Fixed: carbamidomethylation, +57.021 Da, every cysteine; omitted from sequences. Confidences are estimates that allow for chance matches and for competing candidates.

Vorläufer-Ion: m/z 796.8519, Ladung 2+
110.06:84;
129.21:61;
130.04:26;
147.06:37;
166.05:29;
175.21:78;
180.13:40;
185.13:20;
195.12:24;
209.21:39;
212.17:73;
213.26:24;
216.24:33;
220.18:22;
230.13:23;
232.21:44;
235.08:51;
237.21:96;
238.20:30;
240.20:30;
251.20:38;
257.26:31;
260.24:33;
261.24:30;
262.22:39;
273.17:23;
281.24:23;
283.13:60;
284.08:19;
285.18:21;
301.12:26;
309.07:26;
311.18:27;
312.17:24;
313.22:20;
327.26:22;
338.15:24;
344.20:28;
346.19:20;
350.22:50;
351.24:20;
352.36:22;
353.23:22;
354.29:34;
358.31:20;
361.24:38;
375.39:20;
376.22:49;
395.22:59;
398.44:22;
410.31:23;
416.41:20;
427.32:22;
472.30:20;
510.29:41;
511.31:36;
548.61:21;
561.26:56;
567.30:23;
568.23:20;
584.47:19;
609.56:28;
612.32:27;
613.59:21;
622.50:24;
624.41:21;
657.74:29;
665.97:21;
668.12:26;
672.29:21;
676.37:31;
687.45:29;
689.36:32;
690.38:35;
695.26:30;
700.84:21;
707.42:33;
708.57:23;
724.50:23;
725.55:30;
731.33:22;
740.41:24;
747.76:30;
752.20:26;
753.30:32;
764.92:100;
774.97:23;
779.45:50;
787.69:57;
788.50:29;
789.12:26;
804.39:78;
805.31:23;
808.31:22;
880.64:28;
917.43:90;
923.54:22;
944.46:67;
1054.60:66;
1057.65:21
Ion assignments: 110.06 is Imm-H | 175.21 is y(1) | 232.21 is y(2) | 344.20 is y(3)-NH3 | 361.24 is y(3) | 376.22 is b(3) | 472.30 is y(4)-H2O | 561.26 is y(5) | 609.56 is y(10)²⁺ | 676.37 is b(5) | 690.38 is y(6) | 740.41 is y(12)²⁺ | 787.69 is parent-H2O²⁺ | 804.39 is y(7) | 805.31 is y(7)+i | 917.43 is y(8) | 1054.60 is y(9)
Assignment: LM[+15.9949]DYHLNEAEEGR
Chance of being right: 99%
Theoretical neutral mass: 1591.6937 Da | Precursor mass error: -2.8 ppm | Matched intensity: 24%

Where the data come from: The sample is from Salmonella phage SPN3US. Digest: trypsin. Instrument for these spectra: Orbitrap Fusion Lumos. Low-resolution MS/MS; allow 0.5 m/z on fragment masses.